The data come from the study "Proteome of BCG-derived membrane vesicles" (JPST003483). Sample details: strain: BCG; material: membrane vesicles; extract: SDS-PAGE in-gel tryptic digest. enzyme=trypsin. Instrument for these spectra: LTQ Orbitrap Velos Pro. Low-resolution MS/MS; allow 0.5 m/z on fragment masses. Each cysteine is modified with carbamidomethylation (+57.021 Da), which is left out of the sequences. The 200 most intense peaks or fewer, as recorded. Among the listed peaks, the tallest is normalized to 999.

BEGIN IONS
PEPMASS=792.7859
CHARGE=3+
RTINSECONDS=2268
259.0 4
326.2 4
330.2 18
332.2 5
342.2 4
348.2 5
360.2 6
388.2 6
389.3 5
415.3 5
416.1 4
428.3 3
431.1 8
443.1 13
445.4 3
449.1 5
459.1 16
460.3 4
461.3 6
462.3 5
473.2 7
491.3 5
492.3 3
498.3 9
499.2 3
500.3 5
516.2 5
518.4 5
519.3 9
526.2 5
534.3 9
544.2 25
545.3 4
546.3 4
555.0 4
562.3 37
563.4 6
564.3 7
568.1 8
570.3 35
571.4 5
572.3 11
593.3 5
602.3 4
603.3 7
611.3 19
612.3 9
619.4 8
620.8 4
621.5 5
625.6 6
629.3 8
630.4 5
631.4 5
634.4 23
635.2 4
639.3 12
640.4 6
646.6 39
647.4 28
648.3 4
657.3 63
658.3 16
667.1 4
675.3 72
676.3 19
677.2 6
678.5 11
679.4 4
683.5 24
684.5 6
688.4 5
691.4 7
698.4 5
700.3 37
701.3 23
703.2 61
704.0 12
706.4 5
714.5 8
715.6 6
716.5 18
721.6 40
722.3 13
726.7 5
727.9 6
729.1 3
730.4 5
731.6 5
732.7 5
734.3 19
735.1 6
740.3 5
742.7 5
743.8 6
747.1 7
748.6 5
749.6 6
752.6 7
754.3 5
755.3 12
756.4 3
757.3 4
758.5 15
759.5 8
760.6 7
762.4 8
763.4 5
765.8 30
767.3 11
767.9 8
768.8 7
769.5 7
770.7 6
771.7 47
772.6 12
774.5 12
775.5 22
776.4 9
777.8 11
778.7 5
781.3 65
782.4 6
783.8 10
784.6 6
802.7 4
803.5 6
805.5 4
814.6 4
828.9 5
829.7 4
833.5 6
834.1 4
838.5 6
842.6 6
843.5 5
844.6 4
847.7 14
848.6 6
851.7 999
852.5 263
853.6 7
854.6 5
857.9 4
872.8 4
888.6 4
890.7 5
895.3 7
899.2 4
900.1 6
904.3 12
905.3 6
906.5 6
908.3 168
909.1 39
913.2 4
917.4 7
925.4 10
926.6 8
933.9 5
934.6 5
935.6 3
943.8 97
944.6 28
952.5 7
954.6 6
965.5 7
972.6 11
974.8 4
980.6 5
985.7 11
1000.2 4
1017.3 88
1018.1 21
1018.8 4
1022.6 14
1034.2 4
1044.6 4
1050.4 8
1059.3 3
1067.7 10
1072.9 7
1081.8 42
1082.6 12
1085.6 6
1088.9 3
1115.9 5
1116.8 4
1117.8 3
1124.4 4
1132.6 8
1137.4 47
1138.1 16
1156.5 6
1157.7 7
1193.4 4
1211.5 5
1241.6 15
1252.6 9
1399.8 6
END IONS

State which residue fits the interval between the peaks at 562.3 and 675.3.
They sit 113.0 apart, and that matches leucine or isoleucine (L/I) (residue mass 113.1).

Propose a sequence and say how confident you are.
LTEM(ox)ALPAELPLREILPAVQR
Confidence in the match: almost certain

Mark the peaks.
544.2 (b5-H2O), 545.3 (b5-H2O isotope), 562.3 (b5), 563.4 (b5 isotope), 570.3 (y5), 571.4 (y5 isotope), 646.6 (y11^2), 657.3 (b6-H2O), 658.3 (b6-H2O isotope), 675.3 (b6), 676.3 (b6 isotope), 683.5 (y6), 684.5 (y6 isotope), 703.2 (y12^2), 721.6 (y19^3), 851.7 (y15^2), 908.3 (y16^2), 943.8 (y17^2), 1017.3 (y18^2)